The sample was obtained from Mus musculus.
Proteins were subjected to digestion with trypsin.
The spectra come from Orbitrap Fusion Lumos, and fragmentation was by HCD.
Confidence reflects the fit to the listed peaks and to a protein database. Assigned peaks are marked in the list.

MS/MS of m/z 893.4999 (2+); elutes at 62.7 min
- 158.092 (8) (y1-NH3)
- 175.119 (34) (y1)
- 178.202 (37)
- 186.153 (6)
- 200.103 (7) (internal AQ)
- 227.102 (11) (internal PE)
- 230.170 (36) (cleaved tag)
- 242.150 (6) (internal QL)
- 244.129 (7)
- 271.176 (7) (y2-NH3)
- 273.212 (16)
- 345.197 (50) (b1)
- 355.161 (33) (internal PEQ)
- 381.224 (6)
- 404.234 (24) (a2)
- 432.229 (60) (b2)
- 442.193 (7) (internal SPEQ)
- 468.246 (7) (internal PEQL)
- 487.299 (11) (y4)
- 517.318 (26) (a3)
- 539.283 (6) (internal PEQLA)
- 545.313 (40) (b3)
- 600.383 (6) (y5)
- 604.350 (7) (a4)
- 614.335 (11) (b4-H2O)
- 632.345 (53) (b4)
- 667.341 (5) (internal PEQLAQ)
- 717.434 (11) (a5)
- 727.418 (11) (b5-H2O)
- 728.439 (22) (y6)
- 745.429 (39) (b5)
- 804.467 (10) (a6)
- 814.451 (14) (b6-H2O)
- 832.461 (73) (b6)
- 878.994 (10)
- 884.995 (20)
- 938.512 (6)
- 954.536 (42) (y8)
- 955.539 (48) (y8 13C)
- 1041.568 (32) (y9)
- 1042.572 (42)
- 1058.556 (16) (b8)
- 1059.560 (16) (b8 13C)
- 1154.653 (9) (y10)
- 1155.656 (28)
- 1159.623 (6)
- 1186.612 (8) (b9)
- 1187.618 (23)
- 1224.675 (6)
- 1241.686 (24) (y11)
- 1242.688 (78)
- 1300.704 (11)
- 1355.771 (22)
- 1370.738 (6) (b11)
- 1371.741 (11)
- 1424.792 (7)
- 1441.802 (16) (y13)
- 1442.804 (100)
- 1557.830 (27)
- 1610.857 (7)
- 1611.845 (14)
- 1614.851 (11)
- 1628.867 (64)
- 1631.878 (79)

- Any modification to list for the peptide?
  Yes. Mods: a TMT 6/10/11-plex tag on the N-terminus.

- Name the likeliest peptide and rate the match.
  [TMT6plex]-DSISLSPEQLAQLR
Probability: 99%

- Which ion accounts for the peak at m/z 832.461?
  m/z 832.461 = b6; the first 6 residues (DSISLS), charge 1+.

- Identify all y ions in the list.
  y1, y4, y5, y6, y8, y9, y10, y11 and y13.

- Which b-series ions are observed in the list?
  b1, b2, b3, b4, b5, b6, b8, b9 and b11.